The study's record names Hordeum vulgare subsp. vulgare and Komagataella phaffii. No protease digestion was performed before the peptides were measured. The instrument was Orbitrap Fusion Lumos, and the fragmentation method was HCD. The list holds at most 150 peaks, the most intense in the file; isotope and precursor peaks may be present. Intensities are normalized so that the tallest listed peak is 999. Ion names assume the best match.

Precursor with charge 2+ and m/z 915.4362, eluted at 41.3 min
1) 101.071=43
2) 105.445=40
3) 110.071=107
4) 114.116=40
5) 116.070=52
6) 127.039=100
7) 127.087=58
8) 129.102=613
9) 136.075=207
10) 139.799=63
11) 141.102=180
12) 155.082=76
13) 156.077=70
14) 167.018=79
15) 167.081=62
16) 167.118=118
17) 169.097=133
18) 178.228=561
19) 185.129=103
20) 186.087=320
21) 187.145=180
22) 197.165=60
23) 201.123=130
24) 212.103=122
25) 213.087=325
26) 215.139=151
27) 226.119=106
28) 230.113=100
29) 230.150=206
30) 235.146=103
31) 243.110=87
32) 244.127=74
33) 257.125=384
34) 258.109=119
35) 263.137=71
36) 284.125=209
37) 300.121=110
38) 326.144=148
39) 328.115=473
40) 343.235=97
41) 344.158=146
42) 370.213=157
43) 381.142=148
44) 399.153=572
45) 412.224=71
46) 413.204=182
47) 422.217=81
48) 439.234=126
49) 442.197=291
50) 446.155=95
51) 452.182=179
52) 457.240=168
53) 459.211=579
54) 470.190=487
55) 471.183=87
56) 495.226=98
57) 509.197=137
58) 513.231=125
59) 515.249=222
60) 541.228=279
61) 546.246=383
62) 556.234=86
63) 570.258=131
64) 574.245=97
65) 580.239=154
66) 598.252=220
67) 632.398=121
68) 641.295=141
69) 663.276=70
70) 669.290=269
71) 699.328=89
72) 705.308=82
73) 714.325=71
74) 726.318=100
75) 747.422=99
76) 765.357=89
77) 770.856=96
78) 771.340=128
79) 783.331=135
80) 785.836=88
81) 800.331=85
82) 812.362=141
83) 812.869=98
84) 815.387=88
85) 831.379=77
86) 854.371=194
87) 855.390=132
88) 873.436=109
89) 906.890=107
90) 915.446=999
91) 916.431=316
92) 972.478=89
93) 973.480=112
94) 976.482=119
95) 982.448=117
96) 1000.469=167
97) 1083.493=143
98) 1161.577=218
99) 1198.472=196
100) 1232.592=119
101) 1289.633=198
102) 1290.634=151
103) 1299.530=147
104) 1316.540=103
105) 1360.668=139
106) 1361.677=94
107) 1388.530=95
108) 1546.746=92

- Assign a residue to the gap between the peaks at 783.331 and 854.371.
  The distance between the peaks is 71.040, which fits the residue mass of alanine (A), 71.037.

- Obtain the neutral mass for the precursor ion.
  First m/z − 1.00728, then × 2: 1828.858 Da.

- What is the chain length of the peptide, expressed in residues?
  Residues: 21.

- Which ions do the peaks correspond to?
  [(632.398, "y6"), (747.422, "y7"), (976.482, "y10"), (1161.577, "y13"), (1232.592, "y14"), (1289.633, "y15"), (1360.668, "y16"), (1546.746, "y18"), (831.379, "y19^2+"), (169.097, "b2"), (284.125, "b3"), (399.153, "b4"), (470.190, "b5"), (541.228, "b6"), (598.252, "b7"), (669.290, "b8"), (726.318, "b9"), (783.331, "b10"), (854.371, "b11"), (1198.472, "b15"), (1299.530, "b16"), (770.856, "b18^2+"), (765.357, "y18-17^2+"), (381.142, "b4-18"), (452.182, "b5-18"), (580.239, "b7-18"), (705.308, "b17-18^2+"), (812.362, "b19-18^2+"), (141.102, "a2"), (442.197, "a5"), (513.231, "a6"), (570.258, "a7"), (641.295, "a8"), (186.087, "int(GAG)"), (243.110, "int(GAGG)"), (257.125, "int(AGAG)"), (258.109, "int(DAA)"), (328.115, "int(PDD)"), (343.235, "int(TKI)"), (812.869, "b19-18^2+ isotope"), (1290.634, "y15 isotope"), (1361.677, "y16 isotope")]

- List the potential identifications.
  APDDAAGAGGAGGDDTKITIG
Estimated confidence: high, 90%

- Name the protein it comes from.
  Predicted protein (LOC123446998, F2EC88, Hordeum vulgare), residues 162 to 182.

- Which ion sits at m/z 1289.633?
  The peak at m/z 1289.633 is y15: the last 15 residues (GAGGAGGDDTKITIG), charge 1+.

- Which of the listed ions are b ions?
  b2, b3, b4, b5, b6, b7, b8, b9, b10, b11, b15, b16 and b18.